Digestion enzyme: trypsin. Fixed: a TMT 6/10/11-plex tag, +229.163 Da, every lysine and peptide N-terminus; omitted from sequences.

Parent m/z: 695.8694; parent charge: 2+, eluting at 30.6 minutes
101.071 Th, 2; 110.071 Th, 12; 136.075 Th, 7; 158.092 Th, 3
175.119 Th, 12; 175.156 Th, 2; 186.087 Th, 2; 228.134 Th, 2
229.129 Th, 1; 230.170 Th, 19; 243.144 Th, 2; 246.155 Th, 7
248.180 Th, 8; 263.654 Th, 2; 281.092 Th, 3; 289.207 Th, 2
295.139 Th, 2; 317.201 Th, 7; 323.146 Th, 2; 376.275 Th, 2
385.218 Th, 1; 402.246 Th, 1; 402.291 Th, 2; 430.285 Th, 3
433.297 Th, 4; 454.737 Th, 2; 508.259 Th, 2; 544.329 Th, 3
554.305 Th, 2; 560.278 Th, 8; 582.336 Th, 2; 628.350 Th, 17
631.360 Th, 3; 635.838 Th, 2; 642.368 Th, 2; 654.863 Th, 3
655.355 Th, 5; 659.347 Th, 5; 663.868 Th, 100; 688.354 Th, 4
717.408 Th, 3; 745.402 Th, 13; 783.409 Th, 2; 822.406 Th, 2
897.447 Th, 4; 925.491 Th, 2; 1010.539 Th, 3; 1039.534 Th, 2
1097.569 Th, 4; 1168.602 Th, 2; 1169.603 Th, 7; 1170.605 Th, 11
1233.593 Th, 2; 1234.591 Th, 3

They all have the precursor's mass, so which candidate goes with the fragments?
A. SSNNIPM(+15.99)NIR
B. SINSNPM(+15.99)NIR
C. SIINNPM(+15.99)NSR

Candidate B: SINSNPM(+15.99)NIR. Matched fragment ions of the b and y series: 4 for A, 7 for B and 3 for C.

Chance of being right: 0.99
Interpreted peaks: 158.092 y1-NH3, 175.119 y1, 230.170 whole tag, 289.207 a1, 317.201 b1, 385.218 y3-NH3, 402.246 y3, 402.291 a2, 430.285 b2, 544.329 b3, 582.336 y5-CH4SO, 631.360 b4, 663.868 parent-CH4SO 2+, 717.408 a5, 745.402 b5, 783.409 y7-CH4SO, 897.447 y8-CH4SO, 925.491 b7-CH4SO, 1010.539 y9-CH4SO, 1039.534 b8-CH4SO